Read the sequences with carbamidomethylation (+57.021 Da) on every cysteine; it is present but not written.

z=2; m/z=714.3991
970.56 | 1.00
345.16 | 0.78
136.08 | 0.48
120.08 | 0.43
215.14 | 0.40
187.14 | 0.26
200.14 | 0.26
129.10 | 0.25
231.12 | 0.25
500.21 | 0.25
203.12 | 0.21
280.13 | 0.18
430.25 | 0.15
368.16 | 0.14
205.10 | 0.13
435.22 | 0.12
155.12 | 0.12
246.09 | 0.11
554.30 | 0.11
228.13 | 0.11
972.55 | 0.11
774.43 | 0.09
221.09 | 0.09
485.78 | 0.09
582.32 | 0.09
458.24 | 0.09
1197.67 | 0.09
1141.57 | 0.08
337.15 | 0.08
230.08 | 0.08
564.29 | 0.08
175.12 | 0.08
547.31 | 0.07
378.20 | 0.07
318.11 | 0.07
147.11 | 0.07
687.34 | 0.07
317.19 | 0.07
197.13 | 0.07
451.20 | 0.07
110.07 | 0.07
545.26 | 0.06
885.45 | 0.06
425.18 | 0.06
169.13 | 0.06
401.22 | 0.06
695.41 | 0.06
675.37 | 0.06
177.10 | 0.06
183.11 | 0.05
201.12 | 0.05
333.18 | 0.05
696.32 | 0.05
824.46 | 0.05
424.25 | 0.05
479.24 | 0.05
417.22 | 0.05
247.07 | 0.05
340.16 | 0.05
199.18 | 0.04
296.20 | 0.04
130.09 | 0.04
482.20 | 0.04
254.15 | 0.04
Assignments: 129.10 y1-H2O, 130.09 y1-NH3, 147.11 y1, 203.12 a2, 231.12 b2, 296.20 int(PVV), 345.16 b3, 424.25 int(NIPV), 430.25 a4, 458.24 b4, 485.78 y9^2, 547.31 y5, 582.32 int(PVVQSA), 675.37 y6, 774.43 y7, 970.56 y9
Match: VMNIPVVQSAIEK (confident, 99%)
Modifications: none | Molecular formula: C63H110N16O19S | Calculated mass: 1426.7854 Da | Share of listed intensity explained: 39% | Cleavages seen: 7 of 12 | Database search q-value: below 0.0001 | Measured neutral mass: 1426.784 Da

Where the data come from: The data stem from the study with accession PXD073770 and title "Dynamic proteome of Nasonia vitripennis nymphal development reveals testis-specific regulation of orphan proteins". organism=Nasonia vitripennis. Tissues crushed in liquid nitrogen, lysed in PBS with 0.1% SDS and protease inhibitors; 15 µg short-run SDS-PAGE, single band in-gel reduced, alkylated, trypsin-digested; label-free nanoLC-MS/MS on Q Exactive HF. Enzyme used for proteolysis: trypsin. Data acquired on Q Exactive HF.